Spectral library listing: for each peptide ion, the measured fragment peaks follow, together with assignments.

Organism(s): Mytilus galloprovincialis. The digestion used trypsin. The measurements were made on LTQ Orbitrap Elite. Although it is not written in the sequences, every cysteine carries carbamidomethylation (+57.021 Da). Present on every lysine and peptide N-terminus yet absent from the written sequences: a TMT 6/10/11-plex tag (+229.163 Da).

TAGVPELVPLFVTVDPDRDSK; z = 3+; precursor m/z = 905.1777
(183.149,85) = internal PL-CO
(199.108,70) = internal PE-CO
(211.144,132) = internal PL
(227.103,434) = internal PE
(230.170,333) = cleaved tag
(253.241,331)
(253.254,334)
(255.248,377)
(255.261,274)
(257.255,213)
(259.262,197)
(259.274,261)
(303.223,61) = a1
(331.218,143) = b1
(340.186,279) = internal PEL
(358.212,110) = internal PLF
(402.254,113) = b2
(439.255,53) = internal VPEL
(459.276,505) = b3
(463.308,108) = y2
(530.349,421) = a4
(540.317,47)
(558.345,653) = b4
(578.336,45) = y3
(589.257,82)
(717.407,46) = y4-NH3
(734.438,171) = y4
(756.447,68) = a6
(784.440,478) = b6
(788.387,50)
(789.388,83)
(791.399,146)
(869.532,48) = a7
(897.525,267) = b7
(929.490,209) = y6-NH3
(946.515,999) = y6
(996.594,146) = b8
(1507.780,62)
(1717.933,441) = y13
(1719.926,55)
Confidence: 99%